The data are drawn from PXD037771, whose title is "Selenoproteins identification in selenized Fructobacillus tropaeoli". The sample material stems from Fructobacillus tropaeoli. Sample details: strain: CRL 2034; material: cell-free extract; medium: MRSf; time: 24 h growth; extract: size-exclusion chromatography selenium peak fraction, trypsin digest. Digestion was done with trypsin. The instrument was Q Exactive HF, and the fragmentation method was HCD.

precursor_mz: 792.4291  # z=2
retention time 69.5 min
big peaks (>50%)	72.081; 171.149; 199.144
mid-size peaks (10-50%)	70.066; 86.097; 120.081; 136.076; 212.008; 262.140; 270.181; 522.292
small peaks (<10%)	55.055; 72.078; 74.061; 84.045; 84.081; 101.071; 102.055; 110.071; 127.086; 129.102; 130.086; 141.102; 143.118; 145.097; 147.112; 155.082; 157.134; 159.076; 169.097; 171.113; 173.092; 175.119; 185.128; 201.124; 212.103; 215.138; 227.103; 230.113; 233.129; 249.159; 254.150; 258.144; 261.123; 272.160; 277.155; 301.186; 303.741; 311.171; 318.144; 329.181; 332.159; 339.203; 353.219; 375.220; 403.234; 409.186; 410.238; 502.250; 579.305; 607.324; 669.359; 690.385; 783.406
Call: VVATGPYINFFLDK (confidence 0.99)
Formula: C77H114N16O20 | Precursor error: +2.6 ppm | Matched intensity: 81% | Measured neutral mass: 1582.844 Da | Order not fixed by the main ion series: G5-I8
Peak labels: {"y1": 147.112, "y2": 262.140, "y3": 375.220, "y4": 522.292, "y5": 669.359, "y6": 783.406, "y10^2+": 607.324, "b2": 199.144, "b3": 270.181, "y1-18": 129.102, "y1-17": 130.086, "b4-18": 353.219, "b5-18": 410.238, "a2": 171.149, "GP-28 internal": 127.086, "VA-28 internal": 143.118, "AT-28 internal": 145.097, "GP internal": 155.082, "TG internal": 159.076, "VA internal": 171.113, "AT internal": 173.092, "ATG-18 internal": 212.103, "ATG internal": 230.113, "PY-28 internal": 233.129, "YI-28 internal": 249.159, "VAT-18 internal": 254.150, "PY internal": 261.123, "VAT internal": 272.160, "YI internal": 277.155, "GPY internal": 318.144, "VATG internal": 329.181, "NFF internal": 409.186, "imm(P)": 70.066, "imm(V)": 72.081, "imm(T)": 74.061, "imm(K-17)": 84.081, "imm(L/I)": 86.097, "imm(F)": 120.081, "imm(Y)": 136.076}